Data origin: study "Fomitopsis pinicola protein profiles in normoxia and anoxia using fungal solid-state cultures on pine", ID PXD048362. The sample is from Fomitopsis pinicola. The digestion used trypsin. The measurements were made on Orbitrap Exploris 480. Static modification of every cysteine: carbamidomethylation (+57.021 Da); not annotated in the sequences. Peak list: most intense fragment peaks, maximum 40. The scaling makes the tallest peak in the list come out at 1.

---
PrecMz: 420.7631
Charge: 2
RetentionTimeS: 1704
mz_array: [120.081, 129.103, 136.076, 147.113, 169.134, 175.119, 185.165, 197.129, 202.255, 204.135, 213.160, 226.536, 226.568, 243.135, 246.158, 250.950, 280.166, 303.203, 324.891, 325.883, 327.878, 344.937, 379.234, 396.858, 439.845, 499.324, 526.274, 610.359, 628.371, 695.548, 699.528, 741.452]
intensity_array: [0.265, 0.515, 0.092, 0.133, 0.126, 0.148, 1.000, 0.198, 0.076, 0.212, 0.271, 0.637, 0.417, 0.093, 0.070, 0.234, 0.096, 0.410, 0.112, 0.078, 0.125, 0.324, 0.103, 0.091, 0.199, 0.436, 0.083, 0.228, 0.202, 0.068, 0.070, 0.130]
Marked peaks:
147.113: y1+
204.135: y2+
303.203: y3+
499.324: y5+
628.371: y6+
741.452: y7+
213.160: b2+
129.103: y1-H2O+
610.359: y6-H2O+
185.165: a2+
169.134: int PV-CO
197.129: int PV
243.135: int LE
Sequences that fit:
#1 VLEPVVGK, 99%
Molecular formula: C39H69N9O11
Calculated monoisotopic mass: 839.5117 Da
Share of listed intensity explained: 55%